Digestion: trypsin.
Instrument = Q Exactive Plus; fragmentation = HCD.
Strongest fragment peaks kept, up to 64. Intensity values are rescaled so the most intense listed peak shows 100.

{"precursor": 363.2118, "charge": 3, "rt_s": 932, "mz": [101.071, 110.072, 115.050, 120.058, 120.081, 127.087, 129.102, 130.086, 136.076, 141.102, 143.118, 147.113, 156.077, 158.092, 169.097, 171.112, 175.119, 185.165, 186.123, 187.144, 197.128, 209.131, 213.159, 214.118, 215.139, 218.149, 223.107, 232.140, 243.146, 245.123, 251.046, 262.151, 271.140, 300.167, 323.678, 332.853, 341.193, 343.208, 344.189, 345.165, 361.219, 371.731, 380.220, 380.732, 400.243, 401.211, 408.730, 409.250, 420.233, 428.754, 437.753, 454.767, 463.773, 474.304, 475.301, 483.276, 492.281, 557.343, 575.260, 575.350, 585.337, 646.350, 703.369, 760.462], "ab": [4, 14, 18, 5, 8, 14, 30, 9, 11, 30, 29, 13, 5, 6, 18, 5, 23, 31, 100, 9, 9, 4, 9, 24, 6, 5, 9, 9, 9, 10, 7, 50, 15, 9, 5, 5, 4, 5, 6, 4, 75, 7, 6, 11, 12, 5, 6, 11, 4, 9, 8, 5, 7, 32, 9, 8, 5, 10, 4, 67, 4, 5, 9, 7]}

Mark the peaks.
175.12 y1 +R | 262.15 y2 +S | 361.22 y3 +V | 474.30 y4 +L | 575.35 y5 +T | 409.25 y6(2+) +K[GG] | 214.12 b2 +NV | 271.14 b3 +G | 158.09 y1-17 | 245.12 y2-17 | 343.21 y3-18 | 344.19 y3-17 | 557.34 y5-18 | 400.24 y6-18(2+) | 428.75 y7-18(2+) | 186.12 a2 | 243.15 a3 | 185.17 internal LV-28 | 187.14 internal TL-28 | 197.13 internal TL-18 | 213.16 internal LV | 215.14 internal TL | 300.17 internal GK[GG] | 401.21 internal GK[GG]T

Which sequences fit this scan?
NVGK[GG]TLVSR
Estimated probability: 0.99
Runners-up: none found

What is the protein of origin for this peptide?
Small ribosomal subunit protein eS1z (RPS3AA, Q9CAV0), residues 42 to 50 (not unique: other genes encoding it, 1).